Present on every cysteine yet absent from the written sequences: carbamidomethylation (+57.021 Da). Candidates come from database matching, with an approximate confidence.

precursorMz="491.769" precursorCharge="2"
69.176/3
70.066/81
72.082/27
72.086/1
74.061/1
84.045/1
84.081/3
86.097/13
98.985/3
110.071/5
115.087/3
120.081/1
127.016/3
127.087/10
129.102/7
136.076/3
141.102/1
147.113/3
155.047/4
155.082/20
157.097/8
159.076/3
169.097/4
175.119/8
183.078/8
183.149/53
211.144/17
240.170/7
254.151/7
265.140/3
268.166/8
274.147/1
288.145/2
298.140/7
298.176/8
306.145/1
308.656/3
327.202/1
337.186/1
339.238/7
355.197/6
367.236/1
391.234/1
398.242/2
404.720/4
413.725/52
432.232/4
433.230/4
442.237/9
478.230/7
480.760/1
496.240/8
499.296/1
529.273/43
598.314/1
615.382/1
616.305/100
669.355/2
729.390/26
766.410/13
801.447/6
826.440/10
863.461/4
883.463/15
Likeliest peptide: VGPISPQER
Posterior probability: 99%
PTMs: none
Molecular formula: C42H71N13O14
Explained intensity: 82%
Cleavages seen: 6 of 8
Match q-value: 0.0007
From protein: DUF853 family protein (F7D13_04640, A0ABX6EMJ0)
Protein positions: 387-395
Order not fixed by the main ion series: P6-E8
Marked peaks: 70.066 imm. P; 72.082 imm. V; 84.045 imm. E-18; 86.097 imm. L/I; 127.087 int GP-28; 129.102 a(2); 155.082 int GP; 157.097 b(2); 175.119 y(1); 183.149 int PI-28; 211.144 int PI; 254.151 b(3); 265.140 y(4)^2; 268.166 int GPI; 298.176 int PIS; 308.656 y(5)^2; 339.238 a(4); 355.197 int GPIS; 367.236 b(4); 404.720 y(7)-18^2; 413.725 y(7)^2; 433.230 y(8)-18^2; 442.237 y(8)^2; 529.273 y(4); 616.305 y(5); 729.390 y(6); 826.440 y(7); 883.463 y(8)

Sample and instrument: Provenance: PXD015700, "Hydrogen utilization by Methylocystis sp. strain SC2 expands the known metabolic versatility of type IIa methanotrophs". The sample was taken from Methylocystis hydrogenophila. Sample details: strain: SC2; material: cells. The peptides result from digestion with trypsin. Data acquired on Q Exactive.